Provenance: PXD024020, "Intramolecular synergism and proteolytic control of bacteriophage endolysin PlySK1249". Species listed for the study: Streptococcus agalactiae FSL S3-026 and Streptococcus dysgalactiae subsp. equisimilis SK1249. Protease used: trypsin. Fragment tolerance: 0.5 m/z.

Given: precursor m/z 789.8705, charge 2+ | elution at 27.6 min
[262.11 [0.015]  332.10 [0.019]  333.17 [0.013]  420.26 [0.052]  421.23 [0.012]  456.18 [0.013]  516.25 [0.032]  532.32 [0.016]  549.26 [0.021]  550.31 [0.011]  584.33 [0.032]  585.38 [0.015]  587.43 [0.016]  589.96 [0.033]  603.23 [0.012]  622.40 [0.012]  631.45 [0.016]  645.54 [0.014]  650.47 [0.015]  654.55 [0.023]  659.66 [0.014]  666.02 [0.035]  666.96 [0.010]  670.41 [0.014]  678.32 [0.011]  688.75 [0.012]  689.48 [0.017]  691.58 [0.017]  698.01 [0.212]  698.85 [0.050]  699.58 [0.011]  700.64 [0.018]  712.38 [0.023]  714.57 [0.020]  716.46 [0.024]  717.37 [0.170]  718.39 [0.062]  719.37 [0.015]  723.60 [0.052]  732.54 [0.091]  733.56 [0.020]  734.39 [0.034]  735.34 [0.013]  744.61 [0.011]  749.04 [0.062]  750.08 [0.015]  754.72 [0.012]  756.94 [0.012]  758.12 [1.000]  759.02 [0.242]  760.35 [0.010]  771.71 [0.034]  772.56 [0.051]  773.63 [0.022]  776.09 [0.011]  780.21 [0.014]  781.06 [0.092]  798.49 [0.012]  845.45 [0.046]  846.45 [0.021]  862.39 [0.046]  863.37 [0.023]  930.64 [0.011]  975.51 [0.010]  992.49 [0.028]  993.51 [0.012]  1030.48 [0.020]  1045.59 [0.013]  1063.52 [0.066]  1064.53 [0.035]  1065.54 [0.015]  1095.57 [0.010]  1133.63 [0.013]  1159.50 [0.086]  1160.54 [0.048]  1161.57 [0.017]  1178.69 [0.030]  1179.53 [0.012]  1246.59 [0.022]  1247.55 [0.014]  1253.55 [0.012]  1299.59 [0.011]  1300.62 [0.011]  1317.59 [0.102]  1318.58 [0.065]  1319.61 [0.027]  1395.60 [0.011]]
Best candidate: AISEDAM[+15.9949]KPAESAKD
Chance of being right: 99%
Modified residues: oxidation on M7 | Formula: C64H107N17O27S | Theoretical neutral mass: 1577.7243 Da | Precursor mass error: +1.4 ppm | Cleavages seen: 11 of 14 | Observed mass: 1577.726 Da | Specificity: one end was not made by the enzyme
Marked peaks: {"y4": 420.26, "y4 iso1": 421.23, "b5": 516.25, "y5": 549.26, "y11(2+)": 589.96, "y12(2+)": 654.55, "y13(2+)": 698.01, "y7": 717.37, "y7 iso1": 718.39, "b7": 734.39, "b7 iso1": 735.34, "p-18(2+)": 781.06, "b8": 862.39, "b8 iso1": 863.37, "y9": 992.49, "y9 iso1": 993.51, "y10": 1063.52, "y10 iso1": 1064.53, "b11": 1159.50, "y11": 1178.69, "y11 iso1": 1179.53, "b12": 1246.59, "b12 iso1": 1247.55, "b13": 1317.59, "b13 iso1": 1318.58}